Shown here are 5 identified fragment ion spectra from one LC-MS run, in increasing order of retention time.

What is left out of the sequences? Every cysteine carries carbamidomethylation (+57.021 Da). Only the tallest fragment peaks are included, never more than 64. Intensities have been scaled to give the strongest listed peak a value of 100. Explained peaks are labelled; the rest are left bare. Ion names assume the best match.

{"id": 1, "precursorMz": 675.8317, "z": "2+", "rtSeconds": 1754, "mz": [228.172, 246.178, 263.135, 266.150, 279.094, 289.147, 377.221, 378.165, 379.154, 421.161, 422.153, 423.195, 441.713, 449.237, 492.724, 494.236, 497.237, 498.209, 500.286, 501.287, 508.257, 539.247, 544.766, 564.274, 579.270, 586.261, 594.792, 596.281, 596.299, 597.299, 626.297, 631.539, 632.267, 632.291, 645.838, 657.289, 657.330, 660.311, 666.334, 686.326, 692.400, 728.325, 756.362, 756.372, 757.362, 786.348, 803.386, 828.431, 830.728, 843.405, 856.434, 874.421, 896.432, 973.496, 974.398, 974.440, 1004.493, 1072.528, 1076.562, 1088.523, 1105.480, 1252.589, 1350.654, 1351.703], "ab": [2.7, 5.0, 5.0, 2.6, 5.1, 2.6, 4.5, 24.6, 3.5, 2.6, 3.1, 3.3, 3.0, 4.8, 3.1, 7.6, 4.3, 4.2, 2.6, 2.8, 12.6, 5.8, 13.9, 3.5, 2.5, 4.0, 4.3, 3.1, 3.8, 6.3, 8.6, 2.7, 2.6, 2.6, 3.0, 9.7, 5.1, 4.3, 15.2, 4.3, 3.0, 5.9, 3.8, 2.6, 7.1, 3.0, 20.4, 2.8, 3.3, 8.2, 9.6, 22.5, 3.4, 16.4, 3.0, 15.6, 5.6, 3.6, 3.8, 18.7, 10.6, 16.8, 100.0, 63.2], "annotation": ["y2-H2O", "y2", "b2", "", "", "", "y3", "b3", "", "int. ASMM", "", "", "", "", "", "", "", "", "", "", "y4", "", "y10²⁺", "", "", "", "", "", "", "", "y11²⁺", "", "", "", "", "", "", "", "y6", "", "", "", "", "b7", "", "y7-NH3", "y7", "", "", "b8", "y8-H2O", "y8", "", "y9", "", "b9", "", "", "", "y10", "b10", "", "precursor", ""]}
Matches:
1. VYDVAHASMMVK | firm
Molecular formula: C59H95N15O17S2
Source protein: Multimodular transpeptidase-transglycosylase PbpC (pbpC, A0A0H3CES2)
Residues the ladder does not order: V11-K12

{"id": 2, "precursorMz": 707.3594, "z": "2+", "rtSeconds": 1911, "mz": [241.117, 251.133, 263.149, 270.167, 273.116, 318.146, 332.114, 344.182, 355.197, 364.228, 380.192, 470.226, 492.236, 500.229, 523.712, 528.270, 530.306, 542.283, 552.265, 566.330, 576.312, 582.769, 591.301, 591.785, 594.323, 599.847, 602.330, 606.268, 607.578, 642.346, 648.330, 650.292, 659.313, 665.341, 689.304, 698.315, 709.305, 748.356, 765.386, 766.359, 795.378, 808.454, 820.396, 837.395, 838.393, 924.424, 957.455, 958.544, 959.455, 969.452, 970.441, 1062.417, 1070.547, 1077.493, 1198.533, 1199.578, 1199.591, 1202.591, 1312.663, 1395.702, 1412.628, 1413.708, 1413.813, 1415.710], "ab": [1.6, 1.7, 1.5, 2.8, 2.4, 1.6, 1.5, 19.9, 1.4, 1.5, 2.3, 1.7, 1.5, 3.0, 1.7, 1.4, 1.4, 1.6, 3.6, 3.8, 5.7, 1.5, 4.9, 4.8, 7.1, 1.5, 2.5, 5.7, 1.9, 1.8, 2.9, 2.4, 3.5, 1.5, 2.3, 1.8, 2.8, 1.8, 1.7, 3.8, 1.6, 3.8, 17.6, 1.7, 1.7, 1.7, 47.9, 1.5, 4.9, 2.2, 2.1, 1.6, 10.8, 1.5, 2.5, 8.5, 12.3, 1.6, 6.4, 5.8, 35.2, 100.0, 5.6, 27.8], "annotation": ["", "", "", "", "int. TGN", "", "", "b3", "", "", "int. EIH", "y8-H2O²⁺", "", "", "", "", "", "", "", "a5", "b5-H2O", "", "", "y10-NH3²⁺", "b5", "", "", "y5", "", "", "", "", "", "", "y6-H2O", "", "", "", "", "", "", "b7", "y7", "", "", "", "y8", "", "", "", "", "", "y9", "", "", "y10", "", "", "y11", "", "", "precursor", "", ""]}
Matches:
1. TIEIHLTGNMER | firm
Molecular formula: C59H100N18O20S
Source protein: Multicopper oxidase PcoA (CCNA_01015, A0A0H3C598)
Residues the ladder does not order: L6-T7, G8-R12

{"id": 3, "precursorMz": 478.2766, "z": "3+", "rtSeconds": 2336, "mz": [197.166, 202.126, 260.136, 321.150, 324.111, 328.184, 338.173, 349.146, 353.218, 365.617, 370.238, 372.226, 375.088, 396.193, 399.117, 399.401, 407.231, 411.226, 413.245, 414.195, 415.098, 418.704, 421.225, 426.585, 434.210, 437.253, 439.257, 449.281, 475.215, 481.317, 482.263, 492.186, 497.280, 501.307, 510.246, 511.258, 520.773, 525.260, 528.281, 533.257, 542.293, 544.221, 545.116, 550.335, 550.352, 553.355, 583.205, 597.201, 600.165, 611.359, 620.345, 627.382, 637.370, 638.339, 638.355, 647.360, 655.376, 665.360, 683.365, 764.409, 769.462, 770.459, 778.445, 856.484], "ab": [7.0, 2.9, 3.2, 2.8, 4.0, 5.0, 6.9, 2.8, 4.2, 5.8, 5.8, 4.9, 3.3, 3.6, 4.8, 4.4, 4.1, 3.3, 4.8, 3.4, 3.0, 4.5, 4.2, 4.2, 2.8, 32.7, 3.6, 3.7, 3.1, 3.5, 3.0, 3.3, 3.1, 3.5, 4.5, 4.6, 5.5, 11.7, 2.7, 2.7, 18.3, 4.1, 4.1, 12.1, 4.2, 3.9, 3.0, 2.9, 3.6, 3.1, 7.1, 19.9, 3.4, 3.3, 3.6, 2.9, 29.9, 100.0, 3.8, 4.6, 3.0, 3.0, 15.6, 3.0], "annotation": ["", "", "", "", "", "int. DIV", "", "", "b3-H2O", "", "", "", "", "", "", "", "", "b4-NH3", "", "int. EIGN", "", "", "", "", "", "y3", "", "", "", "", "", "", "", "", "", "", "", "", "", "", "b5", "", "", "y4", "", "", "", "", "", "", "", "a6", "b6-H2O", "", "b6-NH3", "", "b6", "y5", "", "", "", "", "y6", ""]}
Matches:
1. KEIGNLIDIVYR | good
Molecular formula: C65H109N17O19
Source protein: DNA-directed RNA polymerase subunit beta' (rpoC, Q9AAU1)
Residues the ladder does not order: K1-N5, V10-R12

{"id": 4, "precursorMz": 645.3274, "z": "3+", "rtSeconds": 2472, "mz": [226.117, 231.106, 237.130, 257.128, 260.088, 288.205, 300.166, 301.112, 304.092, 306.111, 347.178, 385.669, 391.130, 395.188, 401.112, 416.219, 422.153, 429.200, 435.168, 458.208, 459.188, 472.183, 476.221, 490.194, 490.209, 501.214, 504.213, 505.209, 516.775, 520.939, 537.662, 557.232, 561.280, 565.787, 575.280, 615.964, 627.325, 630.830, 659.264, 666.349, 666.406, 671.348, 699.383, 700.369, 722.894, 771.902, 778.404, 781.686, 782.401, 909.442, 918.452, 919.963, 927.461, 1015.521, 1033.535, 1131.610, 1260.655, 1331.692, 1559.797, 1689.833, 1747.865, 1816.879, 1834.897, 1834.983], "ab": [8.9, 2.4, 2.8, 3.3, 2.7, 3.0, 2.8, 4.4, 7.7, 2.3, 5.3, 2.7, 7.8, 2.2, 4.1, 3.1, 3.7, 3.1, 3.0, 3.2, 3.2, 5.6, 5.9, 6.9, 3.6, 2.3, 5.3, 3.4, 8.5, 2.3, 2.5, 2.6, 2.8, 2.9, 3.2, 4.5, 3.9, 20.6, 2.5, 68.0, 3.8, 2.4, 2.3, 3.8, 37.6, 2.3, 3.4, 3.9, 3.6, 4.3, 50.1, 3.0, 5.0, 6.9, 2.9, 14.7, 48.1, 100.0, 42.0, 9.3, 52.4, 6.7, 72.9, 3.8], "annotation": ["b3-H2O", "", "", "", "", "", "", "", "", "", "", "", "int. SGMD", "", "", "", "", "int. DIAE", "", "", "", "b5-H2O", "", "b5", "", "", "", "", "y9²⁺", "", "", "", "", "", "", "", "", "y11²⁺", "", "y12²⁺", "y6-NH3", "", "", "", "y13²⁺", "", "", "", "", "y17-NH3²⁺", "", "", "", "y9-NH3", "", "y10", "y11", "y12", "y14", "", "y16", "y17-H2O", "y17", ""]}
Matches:
1. VSGMDIAEVSMMAIRPAR | good
Molecular formula: C80H140N24O25S3
Source protein: UvrABC system protein A (uvrA, A0A0H3CB72)
Residues the ladder does not order: G3-M4, S10-R18

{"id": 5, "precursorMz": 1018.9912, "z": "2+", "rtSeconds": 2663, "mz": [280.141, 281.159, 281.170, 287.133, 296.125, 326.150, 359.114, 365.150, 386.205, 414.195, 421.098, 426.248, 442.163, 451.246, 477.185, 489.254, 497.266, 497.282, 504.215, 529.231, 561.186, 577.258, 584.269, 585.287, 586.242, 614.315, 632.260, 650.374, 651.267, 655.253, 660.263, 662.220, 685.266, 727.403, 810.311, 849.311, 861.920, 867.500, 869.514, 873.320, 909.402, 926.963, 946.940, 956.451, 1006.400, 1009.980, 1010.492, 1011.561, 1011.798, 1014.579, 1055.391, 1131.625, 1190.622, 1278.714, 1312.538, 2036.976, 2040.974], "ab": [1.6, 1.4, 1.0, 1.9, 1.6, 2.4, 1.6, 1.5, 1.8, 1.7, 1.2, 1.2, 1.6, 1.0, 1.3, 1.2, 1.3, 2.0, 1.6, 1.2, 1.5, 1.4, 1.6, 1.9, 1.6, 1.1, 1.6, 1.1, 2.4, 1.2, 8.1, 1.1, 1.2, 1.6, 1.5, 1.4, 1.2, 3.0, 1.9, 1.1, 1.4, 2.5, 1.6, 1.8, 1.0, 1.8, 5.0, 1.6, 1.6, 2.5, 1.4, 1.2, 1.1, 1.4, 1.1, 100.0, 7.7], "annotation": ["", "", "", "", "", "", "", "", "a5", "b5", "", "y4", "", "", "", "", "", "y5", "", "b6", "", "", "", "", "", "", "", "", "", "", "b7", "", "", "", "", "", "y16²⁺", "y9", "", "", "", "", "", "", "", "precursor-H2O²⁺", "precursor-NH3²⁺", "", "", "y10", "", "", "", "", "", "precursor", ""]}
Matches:
1. ADAGVDMTFDFGTLVAHAAK | good
Molecular formula: C90H137N23O29S
Source protein: Fumarylacetoacetase superfamily protein (CCNA_02614, A0A0H3CB03)
Residues the ladder does not order: A1-G4, T8-D10, G12-V15, H17-K20

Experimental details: The specimen is from Caulobacter vibrioides NA1000. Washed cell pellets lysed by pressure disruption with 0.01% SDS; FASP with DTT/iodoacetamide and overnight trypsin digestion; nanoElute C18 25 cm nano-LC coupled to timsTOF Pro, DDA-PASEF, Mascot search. Proteolytic enzyme: trypsin. Mass spectrometer: timsTOF Pro.